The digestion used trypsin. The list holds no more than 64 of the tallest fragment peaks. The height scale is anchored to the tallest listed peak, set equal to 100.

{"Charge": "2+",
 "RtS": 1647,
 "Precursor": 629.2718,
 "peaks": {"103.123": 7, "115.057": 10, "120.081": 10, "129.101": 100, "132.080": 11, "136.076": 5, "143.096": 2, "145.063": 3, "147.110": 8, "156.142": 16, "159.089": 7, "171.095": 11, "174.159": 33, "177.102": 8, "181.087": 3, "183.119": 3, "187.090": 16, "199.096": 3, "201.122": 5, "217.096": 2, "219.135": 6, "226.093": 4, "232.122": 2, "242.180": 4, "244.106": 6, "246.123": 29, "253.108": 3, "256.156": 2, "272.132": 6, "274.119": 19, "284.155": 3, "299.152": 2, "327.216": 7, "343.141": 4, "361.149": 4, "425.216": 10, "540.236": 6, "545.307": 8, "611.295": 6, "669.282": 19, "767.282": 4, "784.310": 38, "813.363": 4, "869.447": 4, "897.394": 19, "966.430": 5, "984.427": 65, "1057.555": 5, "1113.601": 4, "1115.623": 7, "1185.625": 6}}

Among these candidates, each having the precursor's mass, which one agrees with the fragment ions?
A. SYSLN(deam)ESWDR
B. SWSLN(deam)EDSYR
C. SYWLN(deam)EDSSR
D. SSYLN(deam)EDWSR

Candidate B.

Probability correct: 0.99
Interpreted peaks:
- 984.427: y8
- 784.310: y6
- 246.123: a2
- 897.394: y7
- 669.282: y5
- 274.119: b2
- 425.216: y3
- 159.089: imm. W
- 540.236: y4
- 966.430: y8-H2O
- 136.076: imm. Y
- 201.122: int(SL)
- 343.141: b3-H2O
- 767.282: y6-NH3
- 361.149: b3